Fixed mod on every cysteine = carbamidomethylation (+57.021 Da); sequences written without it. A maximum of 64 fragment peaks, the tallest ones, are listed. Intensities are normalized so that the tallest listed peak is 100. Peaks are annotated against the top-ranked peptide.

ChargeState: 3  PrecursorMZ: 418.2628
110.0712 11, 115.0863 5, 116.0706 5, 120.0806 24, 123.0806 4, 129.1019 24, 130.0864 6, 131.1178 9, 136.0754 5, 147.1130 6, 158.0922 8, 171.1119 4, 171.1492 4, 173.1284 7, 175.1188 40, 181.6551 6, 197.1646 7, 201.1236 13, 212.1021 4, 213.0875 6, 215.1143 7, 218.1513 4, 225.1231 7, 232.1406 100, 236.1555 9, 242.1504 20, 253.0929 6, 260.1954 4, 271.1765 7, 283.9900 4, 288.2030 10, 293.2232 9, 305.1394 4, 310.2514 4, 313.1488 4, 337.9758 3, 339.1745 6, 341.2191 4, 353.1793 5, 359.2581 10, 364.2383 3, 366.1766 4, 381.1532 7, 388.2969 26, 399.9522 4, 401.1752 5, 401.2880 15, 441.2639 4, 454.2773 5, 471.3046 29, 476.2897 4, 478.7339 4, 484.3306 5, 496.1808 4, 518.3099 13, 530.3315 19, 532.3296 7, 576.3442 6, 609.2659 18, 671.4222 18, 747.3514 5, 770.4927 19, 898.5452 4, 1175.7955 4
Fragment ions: y1 +R (175.1188), y4 +PAK (471.3046), y4^2 (236.1555), y6 +SL (671.4222), y7 +V (770.4927), y8 +Q (898.5452), b2 +LQ (242.1504), y1-17 (158.0922), y4-17 (454.2773), y8-17^2 (441.2639), b2-17 (225.1231), LQV internal (341.2191)
Ranked matches:
#1 LQLQVSLPAKR, probability 99%
Modifications: none | Precursor mass error: +0.2 ppm | Matched intensity: 25% | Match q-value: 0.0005 | Source protein: Chaperone protein ClpB (clpB, P9WPD1) | Position in protein: 781-791 | Residues the ladder does not order: L1-Q2, S6-L7, P8-K10

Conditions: Species sampled: Mycobacterium tuberculosis H37Rv. The digesting enzyme was trypsin. Measurements were performed with Orbitrap Eclipse as the instrument.